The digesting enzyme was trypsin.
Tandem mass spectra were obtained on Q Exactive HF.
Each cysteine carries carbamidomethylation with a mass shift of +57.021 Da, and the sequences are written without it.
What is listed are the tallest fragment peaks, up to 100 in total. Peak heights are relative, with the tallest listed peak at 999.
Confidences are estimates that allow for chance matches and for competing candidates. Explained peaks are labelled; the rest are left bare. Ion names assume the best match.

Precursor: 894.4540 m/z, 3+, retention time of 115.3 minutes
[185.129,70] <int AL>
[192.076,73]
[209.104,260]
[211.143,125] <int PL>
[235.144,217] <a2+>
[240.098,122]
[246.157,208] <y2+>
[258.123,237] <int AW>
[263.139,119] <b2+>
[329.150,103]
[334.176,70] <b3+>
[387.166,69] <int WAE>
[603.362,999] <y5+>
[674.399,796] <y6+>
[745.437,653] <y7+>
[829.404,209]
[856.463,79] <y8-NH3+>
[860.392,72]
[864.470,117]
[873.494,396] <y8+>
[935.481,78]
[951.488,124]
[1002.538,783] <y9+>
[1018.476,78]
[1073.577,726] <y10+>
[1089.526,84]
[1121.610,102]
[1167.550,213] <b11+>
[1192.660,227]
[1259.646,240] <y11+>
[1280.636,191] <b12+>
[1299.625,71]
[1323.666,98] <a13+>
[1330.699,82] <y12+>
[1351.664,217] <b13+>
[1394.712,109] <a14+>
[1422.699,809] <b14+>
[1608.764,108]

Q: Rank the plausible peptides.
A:
- VYAFGDRTGEALAAWAEQAAPLFAR - 0.99

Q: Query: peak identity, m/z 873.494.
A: The ion at m/z 873.494 is y8+, corresponding to the last 8 residues (QAAPLFAR), charge 1+.